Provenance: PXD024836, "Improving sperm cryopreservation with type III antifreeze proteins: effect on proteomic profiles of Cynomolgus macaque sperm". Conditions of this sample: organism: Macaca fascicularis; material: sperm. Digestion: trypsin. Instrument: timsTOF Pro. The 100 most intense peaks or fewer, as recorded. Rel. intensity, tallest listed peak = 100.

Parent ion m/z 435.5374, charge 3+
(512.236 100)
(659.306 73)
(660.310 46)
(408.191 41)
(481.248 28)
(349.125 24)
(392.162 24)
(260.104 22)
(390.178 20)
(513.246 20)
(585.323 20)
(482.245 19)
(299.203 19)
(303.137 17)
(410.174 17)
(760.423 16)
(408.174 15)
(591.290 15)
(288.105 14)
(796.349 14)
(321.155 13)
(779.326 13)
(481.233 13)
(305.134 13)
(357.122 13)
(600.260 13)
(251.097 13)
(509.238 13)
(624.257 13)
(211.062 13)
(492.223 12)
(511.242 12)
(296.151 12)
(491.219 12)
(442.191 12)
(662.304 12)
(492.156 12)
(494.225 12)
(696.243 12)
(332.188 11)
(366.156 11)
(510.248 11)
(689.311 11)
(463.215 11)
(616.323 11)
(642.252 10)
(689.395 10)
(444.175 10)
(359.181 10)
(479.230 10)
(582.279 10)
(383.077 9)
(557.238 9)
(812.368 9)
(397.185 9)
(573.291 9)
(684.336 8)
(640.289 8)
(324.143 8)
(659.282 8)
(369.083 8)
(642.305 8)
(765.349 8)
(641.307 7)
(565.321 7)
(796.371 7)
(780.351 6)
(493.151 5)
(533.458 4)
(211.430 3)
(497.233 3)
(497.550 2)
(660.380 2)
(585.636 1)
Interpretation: HGQSVHFSSYR
Confidence in the match: 90%
Mods: none
Elemental formula: C57H81N19O17
Intensity explained: 42%
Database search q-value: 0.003
Precursor neutral mass: 1303.590 Da
Stretches of unproven order: H1-S4, S8-R11
Fragment matches:
305.134 → b3-H2O
321.155 → y2-NH3
390.178 → y6-NH3++
392.162 → b4-H2O
397.185 → b7++
408.191 → y3-NH3
410.174 → b4
481.248 → a5
492.223 → b5-NH3
494.225 → y4-H2O
509.238 → b5
512.236 → y4
557.238 → b10-NH3++
641.307 → y5-H2O
659.306 → y5
660.310 → y5 isotope
779.326 → y6-NH3
796.371 → y6